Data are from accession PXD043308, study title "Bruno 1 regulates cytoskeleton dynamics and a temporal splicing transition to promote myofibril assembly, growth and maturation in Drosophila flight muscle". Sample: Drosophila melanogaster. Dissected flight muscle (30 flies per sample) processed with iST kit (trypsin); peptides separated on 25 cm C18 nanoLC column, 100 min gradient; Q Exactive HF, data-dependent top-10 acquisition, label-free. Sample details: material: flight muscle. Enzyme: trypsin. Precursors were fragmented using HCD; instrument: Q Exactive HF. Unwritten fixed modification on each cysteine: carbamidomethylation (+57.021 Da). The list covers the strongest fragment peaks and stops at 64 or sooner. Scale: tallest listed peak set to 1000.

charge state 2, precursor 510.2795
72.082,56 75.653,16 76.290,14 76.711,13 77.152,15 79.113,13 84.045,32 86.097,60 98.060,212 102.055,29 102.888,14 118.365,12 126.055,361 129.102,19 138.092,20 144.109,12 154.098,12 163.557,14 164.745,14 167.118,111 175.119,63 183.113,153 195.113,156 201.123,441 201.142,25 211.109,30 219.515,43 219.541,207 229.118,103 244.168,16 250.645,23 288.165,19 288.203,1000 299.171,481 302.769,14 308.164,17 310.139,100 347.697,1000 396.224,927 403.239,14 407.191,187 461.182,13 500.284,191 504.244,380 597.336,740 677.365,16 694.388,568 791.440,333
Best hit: EVPPPPDLR
ID confidence: almost certain, 99%
Modifications: none
Chemical formula: C46H74N12O14
Calculated mass: 1018.5447 Da
Error: -0.3 ppm
Matched intensity: 85%
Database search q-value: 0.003
Organism: Drosophila melanogaster
Measured neutral mass: 1018.544 Da
Residues whose order the peaks leave open: E1-V2, P6-D7
Peak annotations: 72.082: imm V | 84.045: imm E-H2O | 86.097: imm L/I | 102.055: a1 | 167.118: int. PP-CO | 175.119: y1 | 195.113: int. PP | 201.123: a2 | 211.109: b2-H2O | 229.118: b2 | 250.645: y4 2+ | 288.203: y2 | 299.171: y5 2+ | 308.164: b3-H2O | 310.139: int. PPD | 347.697: y6 2+ | 396.224: y7 2+ | 407.191: int. PPPD | 500.284: y4 | 504.244: int. PPPPD | 597.336: y5 | 677.365: y6-NH3 | 694.388: y6 | 791.440: y7